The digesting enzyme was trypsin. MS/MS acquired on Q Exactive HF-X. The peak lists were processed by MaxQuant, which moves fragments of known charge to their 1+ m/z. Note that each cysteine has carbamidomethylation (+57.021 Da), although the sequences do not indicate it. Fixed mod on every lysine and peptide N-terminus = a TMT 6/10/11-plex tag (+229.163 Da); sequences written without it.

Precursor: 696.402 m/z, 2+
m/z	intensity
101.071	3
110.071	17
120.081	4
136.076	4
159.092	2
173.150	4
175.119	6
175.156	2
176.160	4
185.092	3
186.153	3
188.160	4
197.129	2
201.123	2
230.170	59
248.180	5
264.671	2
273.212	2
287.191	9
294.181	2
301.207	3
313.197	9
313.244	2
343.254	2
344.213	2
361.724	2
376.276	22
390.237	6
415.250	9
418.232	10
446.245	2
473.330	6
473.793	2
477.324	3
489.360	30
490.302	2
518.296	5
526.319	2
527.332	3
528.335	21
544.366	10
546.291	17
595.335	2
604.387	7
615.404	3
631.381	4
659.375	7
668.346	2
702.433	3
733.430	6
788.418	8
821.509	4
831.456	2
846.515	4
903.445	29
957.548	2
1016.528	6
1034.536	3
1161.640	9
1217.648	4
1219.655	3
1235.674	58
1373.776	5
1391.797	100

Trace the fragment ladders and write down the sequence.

Precursor m/z 696.402 at 2+ works out to 1390.789 Da neutral mass.

y-ion ladder, read starting at the C-terminus, from H2O plus a proton (19.018):
y1 376.276: +357.258 = K(+229.16)
y2 489.360: +113.084 = L/I
y3 604.387: +115.027 = D
y4 733.430: +129.043 = E
y5 846.515: +113.085 = L/I
From the last y ion up to MH+: 545.28 = a mass that would fit C(+57.02) + R, after taking off the terminal +229.16

b ions in order from the N-terminus, measured from a proton (1.007):
b1 287.191: +286.184 = G with the terminal +229.16
b2 418.232: +131.041 = M
b3 546.291: +128.059 = Q
b4 659.375: +113.084 = L/I
b5 788.418: +129.043 = E
b6 903.445: +115.027 = D
b7 1016.528: +113.083 = L/I
From the end of the b ladder to the whole peptide (MH+, less water): 357.26 = K(+229.16)

For the matched peptide, GMQLEDLK, the calculated mass is 1390.790 Da. The ladders do not distinguish L from I.

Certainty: 99%
Fragment annotation: 376.276 (y1); 489.360 (y2); 604.387 (y3); 733.430 (y4); 846.515 (y5); 287.191 (b1); 418.232 (b2); 546.291 (b3); 659.375 (b4); 788.418 (b5); 903.445 (b6); 1016.528 (b7); 415.250 (y5-NH3(2+)); 957.548 (y6-NH3); 390.237 (a2); 518.296 (a3); 631.381 (a4); 1391.797 (p); 101.071 (imm. Q); 230.170 (whole tag)